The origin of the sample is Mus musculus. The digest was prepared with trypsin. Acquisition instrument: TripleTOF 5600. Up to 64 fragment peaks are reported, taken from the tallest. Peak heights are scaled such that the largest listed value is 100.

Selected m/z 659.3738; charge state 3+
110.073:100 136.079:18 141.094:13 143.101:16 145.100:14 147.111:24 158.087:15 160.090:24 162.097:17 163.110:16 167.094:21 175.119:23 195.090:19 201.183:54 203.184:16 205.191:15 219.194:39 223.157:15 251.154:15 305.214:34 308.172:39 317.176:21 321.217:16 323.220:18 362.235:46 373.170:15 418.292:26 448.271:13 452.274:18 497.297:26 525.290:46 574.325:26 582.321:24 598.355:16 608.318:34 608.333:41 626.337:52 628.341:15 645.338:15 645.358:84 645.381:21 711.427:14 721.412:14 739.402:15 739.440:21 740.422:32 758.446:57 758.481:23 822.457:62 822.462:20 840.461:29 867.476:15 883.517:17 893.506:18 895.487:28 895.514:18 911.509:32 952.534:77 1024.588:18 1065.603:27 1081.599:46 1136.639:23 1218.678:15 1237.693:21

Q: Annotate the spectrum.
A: 175.119: y1; 574.325: y5; 645.358: y6; 758.446: y7; 895.514: y8; 952.534: y9; 1065.603: y10; 1136.639: y11; 1237.693: y12; 362.235: b1; 525.290: b2; 626.337: b3; 739.440: b4; 840.461: b5; 911.509: b6; 1024.588: b7; 1081.599: b8; 1218.678: b9; 628.341: y6-NH3; 740.422: y7-H2O; 608.333: b3-H2O; 721.412: b4-H2O; 822.462: b5-H2O; 893.506: b6-H2O; 497.297: a2; 598.355: a3; 711.427: a4; 883.517: a6; 308.172: int LGH; 110.073: H immonium

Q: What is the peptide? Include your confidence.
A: (+304.21)-GYTLTALGHLAQTLGR
How sure: 0.99

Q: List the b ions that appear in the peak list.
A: b1, b2, b3, b4, b5, b6, b7, b8 and b9.

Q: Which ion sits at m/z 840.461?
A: m/z 840.461 = b5; the first 5 residues (GYTLT), charge 1+.

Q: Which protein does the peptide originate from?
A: Zinc finger HIT domain-containing protein 2 (Znhit2, Q9QY66), residues 300 to 315.

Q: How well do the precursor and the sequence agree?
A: The expected m/z is 659.3792, making the error -8.2 ppm.